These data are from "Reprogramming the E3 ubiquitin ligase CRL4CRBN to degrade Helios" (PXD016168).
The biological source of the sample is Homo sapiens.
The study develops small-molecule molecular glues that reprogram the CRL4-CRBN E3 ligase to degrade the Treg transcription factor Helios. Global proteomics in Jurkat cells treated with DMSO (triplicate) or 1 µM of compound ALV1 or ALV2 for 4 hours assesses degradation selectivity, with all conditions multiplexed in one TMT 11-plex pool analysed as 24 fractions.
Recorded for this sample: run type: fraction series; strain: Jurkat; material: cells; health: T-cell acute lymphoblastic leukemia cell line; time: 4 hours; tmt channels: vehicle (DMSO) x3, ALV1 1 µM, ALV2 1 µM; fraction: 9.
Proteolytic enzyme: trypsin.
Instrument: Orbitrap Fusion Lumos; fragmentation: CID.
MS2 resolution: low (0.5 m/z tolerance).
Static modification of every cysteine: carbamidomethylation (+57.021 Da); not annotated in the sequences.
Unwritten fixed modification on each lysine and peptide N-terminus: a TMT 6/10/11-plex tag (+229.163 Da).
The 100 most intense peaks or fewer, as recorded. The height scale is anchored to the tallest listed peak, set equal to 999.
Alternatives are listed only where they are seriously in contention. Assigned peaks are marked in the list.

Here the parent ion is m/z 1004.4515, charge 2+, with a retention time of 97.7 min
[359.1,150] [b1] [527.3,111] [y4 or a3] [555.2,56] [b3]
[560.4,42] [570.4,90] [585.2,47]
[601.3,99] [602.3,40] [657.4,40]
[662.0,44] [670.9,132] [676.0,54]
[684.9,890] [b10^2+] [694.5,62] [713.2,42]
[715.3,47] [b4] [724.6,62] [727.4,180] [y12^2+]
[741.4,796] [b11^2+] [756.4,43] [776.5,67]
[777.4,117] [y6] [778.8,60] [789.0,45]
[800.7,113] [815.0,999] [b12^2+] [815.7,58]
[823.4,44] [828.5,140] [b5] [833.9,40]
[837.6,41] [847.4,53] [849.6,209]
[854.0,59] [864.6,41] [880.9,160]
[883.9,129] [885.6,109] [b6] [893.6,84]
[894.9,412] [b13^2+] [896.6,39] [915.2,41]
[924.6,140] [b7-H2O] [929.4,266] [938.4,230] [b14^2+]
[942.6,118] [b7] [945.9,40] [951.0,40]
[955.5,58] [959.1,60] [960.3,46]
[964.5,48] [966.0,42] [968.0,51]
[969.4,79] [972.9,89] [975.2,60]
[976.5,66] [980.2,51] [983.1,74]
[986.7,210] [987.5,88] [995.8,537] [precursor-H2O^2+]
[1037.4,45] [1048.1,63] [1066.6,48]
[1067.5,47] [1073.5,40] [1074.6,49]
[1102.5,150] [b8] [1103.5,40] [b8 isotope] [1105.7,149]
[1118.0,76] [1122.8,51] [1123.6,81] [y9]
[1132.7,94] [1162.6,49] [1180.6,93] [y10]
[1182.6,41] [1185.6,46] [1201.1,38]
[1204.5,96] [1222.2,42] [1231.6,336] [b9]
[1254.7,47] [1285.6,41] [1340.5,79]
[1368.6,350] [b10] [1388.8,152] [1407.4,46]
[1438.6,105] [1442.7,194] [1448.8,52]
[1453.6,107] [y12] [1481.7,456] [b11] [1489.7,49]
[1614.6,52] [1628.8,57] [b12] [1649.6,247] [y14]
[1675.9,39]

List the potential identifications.
EPVCLGGCEHIFCSN
Estimated probability: 0.99